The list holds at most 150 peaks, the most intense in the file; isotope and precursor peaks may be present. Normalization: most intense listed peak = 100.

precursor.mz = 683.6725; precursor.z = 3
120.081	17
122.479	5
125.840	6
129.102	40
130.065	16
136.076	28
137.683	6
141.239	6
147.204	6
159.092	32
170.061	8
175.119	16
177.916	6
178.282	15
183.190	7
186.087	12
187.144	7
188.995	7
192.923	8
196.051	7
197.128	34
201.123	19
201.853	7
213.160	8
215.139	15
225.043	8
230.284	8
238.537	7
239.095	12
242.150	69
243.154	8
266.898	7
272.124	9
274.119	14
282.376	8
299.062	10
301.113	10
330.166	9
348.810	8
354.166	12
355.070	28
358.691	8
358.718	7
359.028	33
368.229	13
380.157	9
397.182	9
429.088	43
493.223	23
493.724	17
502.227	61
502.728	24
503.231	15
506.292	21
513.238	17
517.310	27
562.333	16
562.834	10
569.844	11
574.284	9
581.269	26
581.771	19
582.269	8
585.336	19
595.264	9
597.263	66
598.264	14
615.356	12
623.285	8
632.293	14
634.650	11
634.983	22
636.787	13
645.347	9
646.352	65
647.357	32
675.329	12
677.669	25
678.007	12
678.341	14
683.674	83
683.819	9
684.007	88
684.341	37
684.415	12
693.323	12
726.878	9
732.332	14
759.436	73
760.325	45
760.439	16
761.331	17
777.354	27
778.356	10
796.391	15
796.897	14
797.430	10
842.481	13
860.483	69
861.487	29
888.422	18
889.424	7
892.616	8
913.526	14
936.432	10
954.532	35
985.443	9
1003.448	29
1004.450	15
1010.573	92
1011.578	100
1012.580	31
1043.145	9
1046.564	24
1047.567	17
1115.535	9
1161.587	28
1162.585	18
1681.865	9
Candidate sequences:
1. (pyro)-QREAEYKDWTIEQITR: secure
Formula: C90H137N25O30
Precursor error: -0.3 ppm
Backbone bonds with an ion: 10 of 15
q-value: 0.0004
Source protein: Tryptophanase (tnaA, Q8XB34)
Species: Escherichia coli
Residues the ladder does not order: Q1-E3, A4-E5, Q13-T15
Interpreted peaks:
136.076,Y immonium
159.092,W immonium
175.119,y1
380.157,b3-17
397.182,b3
493.223,b8-18^2+
493.724,b8-18^2+ 13C
502.227,b8^2+
502.728,b8^2+ 13C
503.231,b8^2+ 13C2
517.310,y4
595.264,b9^2+
597.263,b5
598.264,b5 13C
636.787,b10-18^2+
645.347,y10^2+
646.352,y5
647.357,y5 13C
677.669,p-18^3+
678.007,p-18^3+ 13C
678.341,p-18^3+ 13C2
683.674,p^3+
684.007,p^3+ 13C
684.341,p^3+ 13C2
693.323,b11-18^2+
726.878,y11^2+
732.332,a6
759.436,y6
760.325,b6
760.439,y6 13C
761.331,b6 13C
842.481,y7-18
860.483,y7
861.487,y7 13C
888.422,b7
889.424,b7 13C
985.443,b8-18
1003.448,b8
1004.450,b8 13C
1046.564,y8
1047.567,y8 13C
1161.587,y9
1162.585,y9 13C

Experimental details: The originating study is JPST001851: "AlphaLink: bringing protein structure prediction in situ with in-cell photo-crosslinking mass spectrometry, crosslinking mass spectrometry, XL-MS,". Taxon: Escherichia coli. Sample details: run type: fraction series; strain: K12; material: cells; treatment: photo-leucine labelling and in-cell UV crosslinking; dose: 0.75 mM photo-leucine; time: 22 h growth; medium: M9 minimal medium with 0.2% glucose; extract: membrane fraction, crosslinked peptides enriched by SCX and SEC; fraction: SCX20_SEC10. The protease here was trypsin. The mass spectrometer was Orbitrap Fusion Lumos.